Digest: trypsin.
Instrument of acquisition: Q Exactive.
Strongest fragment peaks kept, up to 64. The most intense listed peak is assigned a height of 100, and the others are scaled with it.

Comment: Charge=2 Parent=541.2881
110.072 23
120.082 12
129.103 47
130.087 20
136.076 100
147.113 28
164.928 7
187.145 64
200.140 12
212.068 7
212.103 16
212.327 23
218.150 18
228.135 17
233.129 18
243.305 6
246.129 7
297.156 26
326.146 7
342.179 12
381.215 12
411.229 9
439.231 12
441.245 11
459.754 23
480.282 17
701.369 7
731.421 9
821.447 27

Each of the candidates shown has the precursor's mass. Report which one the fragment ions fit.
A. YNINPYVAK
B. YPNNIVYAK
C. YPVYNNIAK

B, sequence YPNNIVYAK.

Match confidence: confident
Peak labels:
  129.103 y1-H2O
  130.087 y1-NH3
  136.076 imm. Y
  147.113 y1
  200.140 y2-H2O
  212.103 int PN
  218.150 y2
  228.135 int NI
  233.129 a2
  326.146 int PNN
  342.179 int NNI
  381.215 y3
  411.229 y7^2
  439.231 int PNNI
  441.245 int NNIV
  459.754 y8^2
  480.282 y4
  701.369 b6
  821.447 y7